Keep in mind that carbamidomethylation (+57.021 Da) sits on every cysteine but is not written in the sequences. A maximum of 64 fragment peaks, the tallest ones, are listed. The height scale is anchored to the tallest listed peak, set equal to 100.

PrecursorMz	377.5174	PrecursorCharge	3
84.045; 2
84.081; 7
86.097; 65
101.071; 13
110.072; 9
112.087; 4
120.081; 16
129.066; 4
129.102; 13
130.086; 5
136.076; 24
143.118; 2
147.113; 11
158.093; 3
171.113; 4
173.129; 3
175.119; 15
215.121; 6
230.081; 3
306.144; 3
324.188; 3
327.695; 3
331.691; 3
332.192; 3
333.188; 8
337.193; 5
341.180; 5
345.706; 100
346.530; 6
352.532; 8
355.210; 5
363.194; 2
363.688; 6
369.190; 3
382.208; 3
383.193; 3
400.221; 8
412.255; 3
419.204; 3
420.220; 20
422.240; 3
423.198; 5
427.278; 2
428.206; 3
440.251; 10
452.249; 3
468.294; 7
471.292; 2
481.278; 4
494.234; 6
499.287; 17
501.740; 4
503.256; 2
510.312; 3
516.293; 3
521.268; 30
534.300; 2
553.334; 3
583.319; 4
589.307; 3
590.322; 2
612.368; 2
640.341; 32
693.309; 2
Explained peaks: 84.045 E-H2O immonium, 84.081 K-NH3 immonium, 101.071 a2+, 110.072 H immonium, 120.081 F immonium, 129.066 b2+, 129.102 y1-H2O+, 130.086 y1-NH3+, 136.076 Y immonium, 147.113 y1+, 363.688 y6++, 419.204 y7-H2O++, 428.206 y7++, 452.249 y4+, 501.740 y8++, 589.307 y5+
Candidate: GAFEHHAAYK
Confidence: very strong, 99%
Not ruled out: n/a
Modifications: none
Precursor error: -0.1 ppm
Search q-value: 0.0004
Source protein: Uncharacterized protein (Esi_0150_0067, D7FL08)
Observed mass: 1129.530 Da

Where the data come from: This one is from Ectocarpus siliculosus. Sample conditions: strain: Ec32; material: histones from isolated nuclei; extract: acid-extracted histones, SDS-PAGE gel band, protease digest. Proteins were proteolysed with trypsin. Tandem mass spectra were obtained on Q Exactive HF-X by means of HCD fragmentation.